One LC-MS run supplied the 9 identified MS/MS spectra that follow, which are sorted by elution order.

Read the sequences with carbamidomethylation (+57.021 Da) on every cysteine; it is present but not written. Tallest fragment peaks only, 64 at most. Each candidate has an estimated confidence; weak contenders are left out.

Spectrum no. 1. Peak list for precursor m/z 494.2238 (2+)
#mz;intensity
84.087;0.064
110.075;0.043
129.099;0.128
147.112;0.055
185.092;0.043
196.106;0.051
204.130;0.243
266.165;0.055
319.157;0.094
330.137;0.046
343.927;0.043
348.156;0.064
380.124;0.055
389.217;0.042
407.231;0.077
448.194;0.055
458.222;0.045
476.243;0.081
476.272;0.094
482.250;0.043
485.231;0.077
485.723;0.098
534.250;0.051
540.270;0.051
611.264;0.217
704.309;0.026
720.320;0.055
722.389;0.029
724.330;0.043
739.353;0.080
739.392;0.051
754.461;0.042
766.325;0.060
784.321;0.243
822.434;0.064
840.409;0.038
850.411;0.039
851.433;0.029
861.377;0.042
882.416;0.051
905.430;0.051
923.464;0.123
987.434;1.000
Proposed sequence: M[Oxidation]TKYEDGK, very strong, 99%
Mass error: -4.9 ppm; Bond coverage: 7 of 7; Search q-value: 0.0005
Peaks accounted for:
| m/z | ion |
|---|---|
| 147.11 | y1 |
| 185.09 | b2-CH4SO |
| 204.13 | y2 |
| 319.16 | y3 |
| 448.19 | y4 |
| 611.26 | y5 |
| 720.32 | b6-CH4SO |
| 739.35 | y6 |
| 784.32 | b6 |
| 840.41 | y7 |
| 987.43 | parent |

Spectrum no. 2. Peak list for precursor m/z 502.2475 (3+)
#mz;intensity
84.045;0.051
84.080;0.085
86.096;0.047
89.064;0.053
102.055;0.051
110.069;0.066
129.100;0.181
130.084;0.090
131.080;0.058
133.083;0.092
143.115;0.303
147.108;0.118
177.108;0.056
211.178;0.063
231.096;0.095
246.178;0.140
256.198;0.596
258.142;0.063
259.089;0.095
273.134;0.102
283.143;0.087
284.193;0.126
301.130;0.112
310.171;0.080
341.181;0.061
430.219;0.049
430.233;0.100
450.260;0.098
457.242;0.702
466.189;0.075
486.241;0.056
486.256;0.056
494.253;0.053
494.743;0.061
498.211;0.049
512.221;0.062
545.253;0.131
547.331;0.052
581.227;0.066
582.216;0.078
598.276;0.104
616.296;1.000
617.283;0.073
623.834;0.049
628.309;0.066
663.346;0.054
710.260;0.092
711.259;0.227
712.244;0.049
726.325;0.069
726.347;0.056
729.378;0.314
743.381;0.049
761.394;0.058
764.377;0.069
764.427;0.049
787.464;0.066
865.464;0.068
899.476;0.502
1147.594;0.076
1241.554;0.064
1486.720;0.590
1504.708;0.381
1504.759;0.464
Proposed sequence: EEVKEEEKEEVK, strong, 90%
Mass error: -6.5 ppm; Bond coverage: 5 of 11; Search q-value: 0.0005
Peaks accounted for:
| m/z | ion |
|---|---|
| 84.05 | Imm-E-H2O |
| 84.08 | Imm-K-NH3 |
| 102.06 | a1 |
| 130.08 | y1-NH3 |
| 231.10 | a2 |
| 246.18 | y2 |
| 259.09 | b2 |
| 486.26 | b4 |
| 598.28 | b5-NH3 |
| 623.83 | y10 2+ |
| 726.33 | b6-H2O |
| 743.38 | y6-H2O |
| 761.39 | y6 |
| 1147.59 | y9 |
| 1241.55 | b10-H2O |

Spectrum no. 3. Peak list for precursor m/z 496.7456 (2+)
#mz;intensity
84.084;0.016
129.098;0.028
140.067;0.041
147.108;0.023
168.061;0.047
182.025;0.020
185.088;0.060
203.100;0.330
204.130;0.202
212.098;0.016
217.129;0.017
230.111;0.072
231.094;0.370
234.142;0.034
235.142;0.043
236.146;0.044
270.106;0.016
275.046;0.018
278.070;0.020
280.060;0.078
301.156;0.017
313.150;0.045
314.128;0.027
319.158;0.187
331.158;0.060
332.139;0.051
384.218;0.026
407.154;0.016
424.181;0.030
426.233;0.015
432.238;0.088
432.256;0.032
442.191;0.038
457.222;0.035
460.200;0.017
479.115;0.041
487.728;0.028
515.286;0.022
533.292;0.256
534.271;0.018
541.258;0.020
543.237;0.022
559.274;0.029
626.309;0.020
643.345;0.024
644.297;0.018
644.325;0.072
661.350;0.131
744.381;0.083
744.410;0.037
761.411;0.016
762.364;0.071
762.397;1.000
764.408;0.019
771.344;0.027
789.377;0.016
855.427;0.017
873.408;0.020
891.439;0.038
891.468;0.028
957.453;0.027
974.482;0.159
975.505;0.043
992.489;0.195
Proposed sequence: TETQTIDGK, very strong, 99%
Mass error: -5.6 ppm; Bond coverage: 7 of 8; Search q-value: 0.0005
Peaks accounted for:
| m/z | ion |
|---|---|
| 203.10 | a2 |
| 204.13 | y2 |
| 230.11 | internal-TQ |
| 231.09 | b2 |
| 301.16 | y3-H2O |
| 313.15 | internal-TQT-H2O |
| 314.13 | b3-H2O |
| 319.16 | y3 |
| 331.16 | internal-TQT |
| 332.14 | b3 |
| 432.24 | y4 |
| 442.19 | b4-H2O |
| 460.20 | b4 |
| 515.29 | y5-H2O |
| 533.29 | y5 |
| 543.24 | b5-H2O |
| 643.35 | y6-H2O |
| 644.33 | y6-NH3 |
| 661.35 | y6 |
| 744.38 | y7-H2O |
| 762.40 | y7 |
| 771.34 | b7-H2O |
| 789.38 | b7 |
| 891.44 | y8 |
| 992.49 | parent |

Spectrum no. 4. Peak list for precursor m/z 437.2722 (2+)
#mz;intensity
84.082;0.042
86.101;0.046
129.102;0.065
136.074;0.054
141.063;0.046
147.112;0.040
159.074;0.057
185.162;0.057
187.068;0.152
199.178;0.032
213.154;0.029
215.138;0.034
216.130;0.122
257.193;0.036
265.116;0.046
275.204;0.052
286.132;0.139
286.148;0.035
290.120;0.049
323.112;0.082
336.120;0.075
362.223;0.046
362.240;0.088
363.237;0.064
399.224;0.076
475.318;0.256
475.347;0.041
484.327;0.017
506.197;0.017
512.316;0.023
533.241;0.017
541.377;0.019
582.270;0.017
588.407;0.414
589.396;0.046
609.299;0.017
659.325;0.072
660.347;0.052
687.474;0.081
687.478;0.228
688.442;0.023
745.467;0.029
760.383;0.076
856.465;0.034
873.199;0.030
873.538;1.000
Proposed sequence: GEVIISKK, very strong, 99%
Mass error: -3.7 ppm; Bond coverage: 6 of 7; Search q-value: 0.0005
Peaks accounted for:
| m/z | ion |
|---|---|
| 84.08 | Imm-K-NH3 |
| 129.10 | y1-H2O |
| 147.11 | y1 |
| 159.07 | a2 |
| 187.07 | b2 |
| 275.20 | y2 |
| 362.24 | y3 |
| 399.22 | b4 |
| 475.32 | y4 |
| 512.32 | b5 |
| 588.41 | y5 |
| 687.48 | y6 |
| 873.54 | parent |

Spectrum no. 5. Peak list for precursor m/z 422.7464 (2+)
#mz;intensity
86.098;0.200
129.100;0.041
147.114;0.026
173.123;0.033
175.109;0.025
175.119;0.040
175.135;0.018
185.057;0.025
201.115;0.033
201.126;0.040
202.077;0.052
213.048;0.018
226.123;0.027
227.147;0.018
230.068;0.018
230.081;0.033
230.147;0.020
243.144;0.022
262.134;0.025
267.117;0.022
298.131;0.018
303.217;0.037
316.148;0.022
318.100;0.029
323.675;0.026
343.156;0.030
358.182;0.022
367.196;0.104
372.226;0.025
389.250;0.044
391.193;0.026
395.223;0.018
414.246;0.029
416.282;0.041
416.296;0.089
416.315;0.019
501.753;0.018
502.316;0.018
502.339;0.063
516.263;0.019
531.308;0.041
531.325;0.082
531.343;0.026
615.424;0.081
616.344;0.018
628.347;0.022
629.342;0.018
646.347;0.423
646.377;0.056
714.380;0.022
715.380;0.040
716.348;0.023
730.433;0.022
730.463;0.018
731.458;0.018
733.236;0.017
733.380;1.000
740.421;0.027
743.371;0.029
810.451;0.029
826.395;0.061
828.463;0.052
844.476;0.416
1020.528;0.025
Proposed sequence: NDLLNKK, strong, 90%
Mass error: -3.7 ppm; Bond coverage: 5 of 6; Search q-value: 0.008
Peaks accounted for:
| m/z | ion |
|---|---|
| 86.10 | Imm-L/I |
| 147.11 | y1 |
| 213.05 | b2-NH3 |
| 230.08 | b2 |
| 343.16 | b3 |
| 372.23 | y3-NH3 |
| 389.25 | y3 |
| 502.34 | y4 |
| 615.42 | y5 |
| 730.43 | y6 |

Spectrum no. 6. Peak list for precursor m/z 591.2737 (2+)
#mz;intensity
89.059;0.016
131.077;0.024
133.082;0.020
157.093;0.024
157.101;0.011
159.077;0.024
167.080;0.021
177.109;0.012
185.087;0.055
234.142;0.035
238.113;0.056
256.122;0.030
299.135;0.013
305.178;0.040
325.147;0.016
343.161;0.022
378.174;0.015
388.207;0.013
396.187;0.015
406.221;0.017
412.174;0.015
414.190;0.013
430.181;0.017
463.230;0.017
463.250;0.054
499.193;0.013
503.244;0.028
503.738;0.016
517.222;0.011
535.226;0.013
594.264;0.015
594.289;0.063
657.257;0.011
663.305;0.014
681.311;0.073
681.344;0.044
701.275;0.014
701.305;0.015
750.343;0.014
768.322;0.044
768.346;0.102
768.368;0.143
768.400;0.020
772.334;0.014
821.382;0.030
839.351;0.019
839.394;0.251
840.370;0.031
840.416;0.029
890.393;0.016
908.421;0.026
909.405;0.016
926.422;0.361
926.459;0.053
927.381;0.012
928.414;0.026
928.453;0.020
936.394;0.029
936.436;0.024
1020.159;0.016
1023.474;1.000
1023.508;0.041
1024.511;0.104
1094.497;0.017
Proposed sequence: SAPSASSMGTASK, very strong, 99%
Mass error: -5.5 ppm; Bond coverage: 10 of 12; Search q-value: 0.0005
Peaks accounted for:
| m/z | ion |
|---|---|
| 159.08 | b2 |
| 234.14 | y2 |
| 305.18 | y3 |
| 325.15 | b4-H2O |
| 343.16 | b4 |
| 396.19 | b5-H2O |
| 414.19 | b5 |
| 463.25 | y5 |
| 503.24 | y11-H2O 2+ |
| 503.74 | y11-NH3 2+ |
| 594.29 | y6 |
| 663.31 | y7-H2O |
| 681.31 | y7 |
| 701.31 | b8-H2O |
| 750.34 | y8-H2O |
| 768.35 | y8 |
| 821.38 | y9-H2O |
| 839.39 | y9 |
| 908.42 | y10-H2O |
| 909.41 | y10-NH3 |
| 926.42 | y10 |
| 1023.47 | y11 |
| 1094.50 | y12 |

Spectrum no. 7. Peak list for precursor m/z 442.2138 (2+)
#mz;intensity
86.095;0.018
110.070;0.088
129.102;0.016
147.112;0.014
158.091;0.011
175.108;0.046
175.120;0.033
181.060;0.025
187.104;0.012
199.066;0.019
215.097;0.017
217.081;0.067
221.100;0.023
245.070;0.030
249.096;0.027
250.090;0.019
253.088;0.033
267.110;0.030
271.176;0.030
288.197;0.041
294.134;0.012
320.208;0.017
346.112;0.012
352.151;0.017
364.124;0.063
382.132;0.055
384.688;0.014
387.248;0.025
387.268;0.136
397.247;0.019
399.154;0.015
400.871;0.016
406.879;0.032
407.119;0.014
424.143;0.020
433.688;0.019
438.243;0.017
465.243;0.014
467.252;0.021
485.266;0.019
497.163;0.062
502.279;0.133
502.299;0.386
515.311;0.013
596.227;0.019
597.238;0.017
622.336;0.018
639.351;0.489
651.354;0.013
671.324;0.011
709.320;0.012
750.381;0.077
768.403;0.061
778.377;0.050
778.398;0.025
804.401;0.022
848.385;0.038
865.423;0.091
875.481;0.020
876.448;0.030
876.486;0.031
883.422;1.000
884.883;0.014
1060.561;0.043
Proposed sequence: DEHDVLR, very strong, 99%
Mass error: -7.3 ppm; Bond coverage: 6 of 6; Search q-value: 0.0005
Peaks accounted for:
| m/z | ion |
|---|---|
| 86.10 | Imm-L/I |
| 110.07 | Imm-H |
| 158.09 | y1-NH3 |
| 175.12 | y1 |
| 217.08 | a2 |
| 249.10 | internal-EH-H2O |
| 267.11 | internal-EH |
| 271.18 | y2-NH3 |
| 364.12 | b3-H2O |
| 382.13 | b3 |
| 387.27 | y3 |
| 465.24 | internal-HDVL |
| 485.27 | y4-NH3 |
| 497.16 | b4 |
| 502.30 | y4 |
| 596.23 | b5 |
| 622.34 | y5-NH3 |
| 639.35 | y5 |
| 709.32 | b6 |
| 750.38 | y6-H2O |
| 768.40 | y6 |
| 883.42 | parent |

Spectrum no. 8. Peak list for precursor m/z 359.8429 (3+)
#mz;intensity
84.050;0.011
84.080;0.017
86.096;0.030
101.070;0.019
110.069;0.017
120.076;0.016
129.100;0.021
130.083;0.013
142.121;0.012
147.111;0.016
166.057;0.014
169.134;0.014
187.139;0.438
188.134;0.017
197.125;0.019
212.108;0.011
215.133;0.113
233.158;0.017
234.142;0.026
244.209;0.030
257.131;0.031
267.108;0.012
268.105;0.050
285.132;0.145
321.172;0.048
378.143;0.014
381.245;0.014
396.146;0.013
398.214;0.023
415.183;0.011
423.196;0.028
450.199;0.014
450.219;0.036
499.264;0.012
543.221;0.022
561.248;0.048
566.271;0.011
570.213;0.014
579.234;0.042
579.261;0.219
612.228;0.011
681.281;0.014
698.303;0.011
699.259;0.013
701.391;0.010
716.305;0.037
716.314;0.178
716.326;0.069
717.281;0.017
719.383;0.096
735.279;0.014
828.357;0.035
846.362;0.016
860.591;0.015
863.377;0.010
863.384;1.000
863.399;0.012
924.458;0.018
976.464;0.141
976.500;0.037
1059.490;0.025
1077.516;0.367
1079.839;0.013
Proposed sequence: TIFHEESSK, very strong, 99%
Mass error: -6.5 ppm; Bond coverage: 8 of 8; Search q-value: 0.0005
Peaks accounted for:
| m/z | ion |
|---|---|
| 84.08 | Imm-K-NH3 |
| 86.10 | Imm-L/I |
| 110.07 | Imm-H |
| 130.08 | y1-NH3 |
| 147.11 | y1 |
| 197.13 | b2-H2O |
| 215.13 | b2 |
| 234.14 | y2 |
| 267.11 | internal-HE |
| 285.13 | internal-FH |
| 321.17 | y3 |
| 396.15 | internal-HEE |
| 398.21 | internal-IFH |
| 423.20 | y7-H2O 2+ |
| 450.22 | y4 |
| 499.26 | b4 |
| 561.25 | y5-H2O |
| 579.26 | y5 |
| 698.30 | y6-H2O |
| 716.33 | y6 |
| 846.36 | y7-NH3 |
| 863.38 | y7 |
| 976.46 | y8 |
| 1077.52 | parent |

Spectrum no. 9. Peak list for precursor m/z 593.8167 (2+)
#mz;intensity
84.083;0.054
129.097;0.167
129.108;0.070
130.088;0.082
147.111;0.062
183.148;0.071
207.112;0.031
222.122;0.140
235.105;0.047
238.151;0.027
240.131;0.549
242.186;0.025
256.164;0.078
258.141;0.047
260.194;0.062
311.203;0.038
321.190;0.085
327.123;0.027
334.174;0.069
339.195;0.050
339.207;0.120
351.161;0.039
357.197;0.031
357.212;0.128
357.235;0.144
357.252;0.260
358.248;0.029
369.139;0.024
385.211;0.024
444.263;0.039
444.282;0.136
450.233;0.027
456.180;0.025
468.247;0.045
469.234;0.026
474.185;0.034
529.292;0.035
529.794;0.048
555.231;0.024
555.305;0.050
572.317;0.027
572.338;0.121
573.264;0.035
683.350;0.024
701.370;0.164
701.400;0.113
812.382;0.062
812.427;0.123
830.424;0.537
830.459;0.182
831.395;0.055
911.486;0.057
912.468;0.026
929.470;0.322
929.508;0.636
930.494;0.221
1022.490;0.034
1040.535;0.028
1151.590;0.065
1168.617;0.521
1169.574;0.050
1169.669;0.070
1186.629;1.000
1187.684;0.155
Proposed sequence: EKVEEQSPLK, very strong, 99%
Mass error: -4.4 ppm; Bond coverage: 9 of 9; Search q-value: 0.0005
Peaks accounted for:
| m/z | ion |
|---|---|
| 130.09 | y1-NH3 |
| 147.11 | y1 |
| 240.13 | b2-H2O |
| 242.19 | y2-H2O |
| 258.14 | b2 |
| 260.19 | y2 |
| 339.21 | b3-H2O |
| 357.21 | b3 |
| 357.25 | y3 |
| 444.28 | y4 |
| 468.25 | b4-H2O |
| 469.23 | b4-NH3 |
| 474.19 | internal-EEQS |
| 529.29 | y9 2+ |
| 555.31 | y5-NH3 |
| 572.34 | y5 |
| 701.37 | y6 |
| 812.38 | b7-H2O |
| 812.43 | y7-H2O |
| 830.42 | y7 |
| 911.49 | y8-H2O |
| 912.47 | y8-NH3 |
| 929.51 | y8 |
| 1040.54 | b9 |
| 1186.63 | parent |

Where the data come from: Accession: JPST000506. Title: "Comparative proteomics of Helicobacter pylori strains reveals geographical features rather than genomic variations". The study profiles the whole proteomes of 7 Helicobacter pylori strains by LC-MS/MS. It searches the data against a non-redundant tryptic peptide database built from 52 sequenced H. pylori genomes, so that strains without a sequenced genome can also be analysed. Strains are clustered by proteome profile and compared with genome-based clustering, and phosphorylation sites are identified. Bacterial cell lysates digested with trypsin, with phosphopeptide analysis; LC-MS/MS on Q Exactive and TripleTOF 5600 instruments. Cleavage enzyme: trypsin.